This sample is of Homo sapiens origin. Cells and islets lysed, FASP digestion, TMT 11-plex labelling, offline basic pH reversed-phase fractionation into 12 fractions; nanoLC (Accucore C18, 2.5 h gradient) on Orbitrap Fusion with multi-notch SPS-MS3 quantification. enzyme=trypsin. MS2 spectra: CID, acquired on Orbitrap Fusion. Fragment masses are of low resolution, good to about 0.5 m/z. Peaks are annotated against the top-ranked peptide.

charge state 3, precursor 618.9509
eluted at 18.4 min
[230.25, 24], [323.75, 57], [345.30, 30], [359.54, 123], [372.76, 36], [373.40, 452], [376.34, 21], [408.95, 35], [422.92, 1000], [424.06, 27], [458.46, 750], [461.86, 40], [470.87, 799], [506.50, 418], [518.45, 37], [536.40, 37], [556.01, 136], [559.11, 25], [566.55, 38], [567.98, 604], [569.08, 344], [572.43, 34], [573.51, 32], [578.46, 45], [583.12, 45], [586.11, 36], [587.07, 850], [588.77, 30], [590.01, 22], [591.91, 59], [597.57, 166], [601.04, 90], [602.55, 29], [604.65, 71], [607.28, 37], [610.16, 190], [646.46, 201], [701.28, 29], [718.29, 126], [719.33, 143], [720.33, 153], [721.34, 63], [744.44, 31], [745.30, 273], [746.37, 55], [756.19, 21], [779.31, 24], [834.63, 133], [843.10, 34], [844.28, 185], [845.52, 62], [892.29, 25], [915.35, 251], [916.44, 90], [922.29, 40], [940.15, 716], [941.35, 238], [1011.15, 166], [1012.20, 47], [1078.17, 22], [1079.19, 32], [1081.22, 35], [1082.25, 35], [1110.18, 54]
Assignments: b7^2 (458.46), y8^2 (470.87), y9^2 or b8^2 (506.50), y10^2 (556.01), b5 (745.30), b5+i (746.37), y6 (756.19), y7 (843.10), b6 (844.28), b7 (915.35), b7+i (916.44), y8 (940.15), y9 (1011.15), y9+i (1012.20), y10 (1110.18)
Sequence: [+229.1629]-AGC[+57.0215]QVVAPSDM[+15.9949]M[+15.9949]DGR
Certainty: very strong
Alternatives: none in contention
Molecular formula: C70[13C]4H124N21[15N]O27S3
Calculated monoisotopic mass: 1853.8273 Da
Mass error: +1.9 ppm
Explained intensity: 40%
Backbone bonds with an ion: 5 of 14
Protein: Delta-aminolevulinic acid dehydratase (ALAD, P13716)
Protein positions: 160-174
Species: Homo sapiens
Neutral mass: 1853.831 Da